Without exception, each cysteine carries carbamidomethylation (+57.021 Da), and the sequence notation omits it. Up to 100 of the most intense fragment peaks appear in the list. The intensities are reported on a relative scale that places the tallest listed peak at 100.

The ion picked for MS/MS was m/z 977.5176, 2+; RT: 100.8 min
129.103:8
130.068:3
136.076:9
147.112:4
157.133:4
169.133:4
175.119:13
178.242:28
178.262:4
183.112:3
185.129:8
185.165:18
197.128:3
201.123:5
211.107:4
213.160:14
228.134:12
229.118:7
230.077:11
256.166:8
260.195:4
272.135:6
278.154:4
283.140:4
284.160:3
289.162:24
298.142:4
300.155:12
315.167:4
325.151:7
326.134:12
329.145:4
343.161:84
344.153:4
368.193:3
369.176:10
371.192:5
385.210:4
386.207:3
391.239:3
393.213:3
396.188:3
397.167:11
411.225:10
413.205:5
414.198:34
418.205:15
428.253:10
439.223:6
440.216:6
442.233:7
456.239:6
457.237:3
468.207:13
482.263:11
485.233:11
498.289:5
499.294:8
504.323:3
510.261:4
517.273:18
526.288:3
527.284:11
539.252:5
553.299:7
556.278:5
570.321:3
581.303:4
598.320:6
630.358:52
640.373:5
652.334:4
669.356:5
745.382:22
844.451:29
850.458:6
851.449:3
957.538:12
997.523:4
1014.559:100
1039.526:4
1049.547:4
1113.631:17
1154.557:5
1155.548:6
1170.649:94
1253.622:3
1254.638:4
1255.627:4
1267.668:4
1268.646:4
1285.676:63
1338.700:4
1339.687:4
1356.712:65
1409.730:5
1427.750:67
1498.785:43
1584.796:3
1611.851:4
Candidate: LNDLAAAN(deam)GVGIVDIVENR
Posterior probability: 0.99
Also possible: n/a
Mods: deamidation on N8; Formula: C83H140N24O30; Error: +2.0 ppm; Intensity explained: 76%; Cleavages seen: 17 of 18; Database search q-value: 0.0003; Order taken from the database: L1-N2
What each peak is: {"y9": 1014.559, "y11": 1170.649, "b3": 343.161, "y14": 1427.750, "y13": 1356.712, "y12": 1285.676, "y5": 630.358, "y15": 1498.785, "internal-NDLA": 414.198, "y7": 844.451, "y2": 289.162, "y6": 745.382, "y4": 517.273, "internal-IV-CO": 185.165, "y10": 1113.631, "y3": 418.205, "internal-IV": 213.160, "y1": 175.119, "y8": 957.538, "internal-DLA": 300.155, "b2": 228.134, "b3-NH3": 326.134, "b5": 527.284, "internal-ND": 230.077, "internal-LAA": 256.166, "internal-LA": 185.129, "internal-DL": 229.118, "b3-H2O": 325.151, "y2-NH3": 272.135, "b6": 598.320, "b4-NH3": 439.223, "internal-DLAA": 371.192, "y14-H2O": 1409.730, "internal-DL-CO": 201.123, "b7": 669.356, "a3": 315.167, "b5-NH3": 510.261, "y13-H2O": 1338.700, "y12-H2O": 1267.668, "internal-GIVD": 385.210, "y12-NH3": 1268.646, "b2-NH3": 211.107, "b7-NH3": 652.334, "y13-NH3": 1339.687, "internal-AAAN(deam)": 329.145, "internal-LA-CO": 157.133, "y9-NH3": 997.523, "a6": 570.321}

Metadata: The sample was prepared from Moorella thermoacetica ATCC 39073. Sample details: strain: ATCC 39073. Proteolysis was carried out with trypsin. How were the spectra acquired? On Orbitrap Fusion Lumos, using HCD.